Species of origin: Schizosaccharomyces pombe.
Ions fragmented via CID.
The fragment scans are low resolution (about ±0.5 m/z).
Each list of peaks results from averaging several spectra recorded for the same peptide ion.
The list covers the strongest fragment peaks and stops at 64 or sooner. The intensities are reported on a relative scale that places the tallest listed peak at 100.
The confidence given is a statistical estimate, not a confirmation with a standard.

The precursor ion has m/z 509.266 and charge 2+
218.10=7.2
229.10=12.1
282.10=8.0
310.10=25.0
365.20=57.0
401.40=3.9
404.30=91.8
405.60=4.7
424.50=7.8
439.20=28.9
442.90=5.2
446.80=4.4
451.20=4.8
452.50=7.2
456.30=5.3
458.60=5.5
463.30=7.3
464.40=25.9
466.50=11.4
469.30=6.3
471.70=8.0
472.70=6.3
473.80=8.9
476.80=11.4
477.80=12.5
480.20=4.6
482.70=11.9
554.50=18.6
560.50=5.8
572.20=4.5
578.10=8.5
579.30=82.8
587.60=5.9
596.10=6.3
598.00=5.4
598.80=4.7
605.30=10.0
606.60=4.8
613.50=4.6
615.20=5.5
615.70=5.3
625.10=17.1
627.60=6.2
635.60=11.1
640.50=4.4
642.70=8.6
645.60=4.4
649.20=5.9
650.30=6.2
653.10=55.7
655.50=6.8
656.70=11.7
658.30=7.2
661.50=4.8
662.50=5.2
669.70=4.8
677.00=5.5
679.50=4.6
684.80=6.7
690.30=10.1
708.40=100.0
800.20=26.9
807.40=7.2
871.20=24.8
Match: E[-18.0106]VVEDVFAK
Probability: 99%
Alternatives: none found
Source protein: Probable ATP-citrate synthase subunit 2 (SPAC22A12.16, O13907); Protein positions: 62-70; Protein's organism: Schizosaccharomyces pombe; Stretches of unproven order: E1-V2
Annotation:
218.10 → y2
282.10 → a3
310.10 → b3
365.20 → y3
404.30 → y7++
439.20 → b4
464.40 → y4
579.30 → y5
653.10 → b6
690.30 → y6-H2O
708.40 → y6
800.20 → b7
807.40 → y7
871.20 → b8